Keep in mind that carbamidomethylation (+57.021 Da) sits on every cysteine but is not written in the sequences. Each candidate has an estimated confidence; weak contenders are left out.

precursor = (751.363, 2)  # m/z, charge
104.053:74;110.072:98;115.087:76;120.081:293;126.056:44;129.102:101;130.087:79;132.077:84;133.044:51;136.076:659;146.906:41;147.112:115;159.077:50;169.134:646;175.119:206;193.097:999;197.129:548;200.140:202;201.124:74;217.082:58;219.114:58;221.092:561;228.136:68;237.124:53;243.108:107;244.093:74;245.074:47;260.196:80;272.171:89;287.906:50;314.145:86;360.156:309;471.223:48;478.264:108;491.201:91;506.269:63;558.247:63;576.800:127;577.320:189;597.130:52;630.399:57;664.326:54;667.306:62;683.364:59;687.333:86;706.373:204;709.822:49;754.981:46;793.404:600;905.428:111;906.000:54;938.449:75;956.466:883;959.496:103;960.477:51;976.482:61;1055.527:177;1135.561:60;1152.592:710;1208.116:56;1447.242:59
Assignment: GYEPVYSEVTTTR (high, 99%)
Monoisotopic mass: 1500.7096 Da
Share of listed intensity explained: 64%
Precursor neutral mass: 1500.711 Da
Fragment annotation:
136.076: Y immonium
169.134: int PV-CO
175.119: y1
193.097: a2
197.129: int PV
201.124: int VT
217.082: int SE
221.092: b2
478.264: y4
576.800: y10++
706.373: y6
793.404: y7
938.449: y8-H2O
956.466: y8
1055.527: y9
1135.561: y10-NH3
1152.592: y10

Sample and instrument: Enzymatic digestion was performed using trypsin. Ion dissociation was performed by HCD.